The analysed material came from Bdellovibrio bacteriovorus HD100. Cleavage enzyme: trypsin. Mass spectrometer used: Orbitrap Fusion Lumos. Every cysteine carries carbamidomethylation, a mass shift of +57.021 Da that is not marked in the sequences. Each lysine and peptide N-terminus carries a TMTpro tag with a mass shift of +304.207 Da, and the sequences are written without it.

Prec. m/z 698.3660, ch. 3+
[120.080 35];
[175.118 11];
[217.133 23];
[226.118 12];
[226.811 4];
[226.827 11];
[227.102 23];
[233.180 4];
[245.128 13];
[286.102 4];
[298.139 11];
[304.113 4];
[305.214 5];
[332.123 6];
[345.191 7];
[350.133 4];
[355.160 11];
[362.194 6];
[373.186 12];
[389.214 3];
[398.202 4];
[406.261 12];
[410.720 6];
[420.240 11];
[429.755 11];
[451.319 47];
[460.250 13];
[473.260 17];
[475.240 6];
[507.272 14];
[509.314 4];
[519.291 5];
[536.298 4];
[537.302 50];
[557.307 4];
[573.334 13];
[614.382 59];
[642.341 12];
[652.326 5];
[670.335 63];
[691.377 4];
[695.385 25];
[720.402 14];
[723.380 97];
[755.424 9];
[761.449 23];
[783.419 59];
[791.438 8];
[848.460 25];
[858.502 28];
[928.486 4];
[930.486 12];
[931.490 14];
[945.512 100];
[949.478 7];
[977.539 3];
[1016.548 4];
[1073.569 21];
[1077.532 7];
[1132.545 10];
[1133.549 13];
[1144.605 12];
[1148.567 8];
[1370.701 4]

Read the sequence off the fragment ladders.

For the precursor at m/z 698.3660 in charge state 3+, the neutral mass is 2092.076 Da.

From the C-terminus, the y series, with water plus one proton (19.018) as its origin:
y1 175.118: +156.100 = R
y3 389.214: +214.096 = a gap that fits D + V (order open)
y4 460.250: +71.036 = A
y5 573.334: +113.084 = L/I
y6 720.402: +147.068 = F
y7 791.438: +71.036 = A
y8 848.460: +57.022 = G
y9 945.512: +97.052 = P
y10 1016.548: +71.036 = A
y11 1073.569: +57.021 = G
y12 1144.605: +71.036 = A
y14 1370.701: +226.096 = a gap that fits E + P (order open)
Last y ion to MH+: 722.38 = residues not identified by this step

b-ion ladder, read starting at the N-terminus, from a single proton (1.007):
b1 406.261: +405.254 = T with the terminal +304.21
b2 537.302: +131.041 = M
b3 723.380: +186.078 = W
b5 949.478: +226.098 = a gap that fits E + P (order open)
b 1077.532: +128.054 = a gap that fits Q, or A + G (order open)
b 1148.567: +71.035 = A

Putting the steps together: TMW[gap 226.098]AGAPGAFLA[gap 214.096]R. This is not a full sequence. L stands for leucine or isoleucine, which have the same mass.

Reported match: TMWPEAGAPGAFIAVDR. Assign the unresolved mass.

PE weighs 226.095, for the gap of 226.098.
VD weighs 214.095, for the gap of 214.096.
The peptide's calculated mass is 2092.074 Da.

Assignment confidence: 99%
Peak labels:
ion	m/z
imm. F	120.08
y1	175.12
internal GAP	226.12
internal PE	227.10
internal PEA	298.14
whole tag	305.21
internal PEAG	355.16
internal PGAF	373.19
y3	389.21
b1	406.26
y4	460.25
y9 2+	473.26
b2-H2O	519.29
b2	537.30
internal PGAFIA	557.31
y5	573.33
a3	695.39
y6	720.40
b3	723.38
y7	791.44
y8	848.46
y9-NH3	928.49
y9	945.51
b5	949.48
y10	1016.55
y11	1073.57
b7	1077.53
y12	1144.61
b8	1148.57
y14	1370.70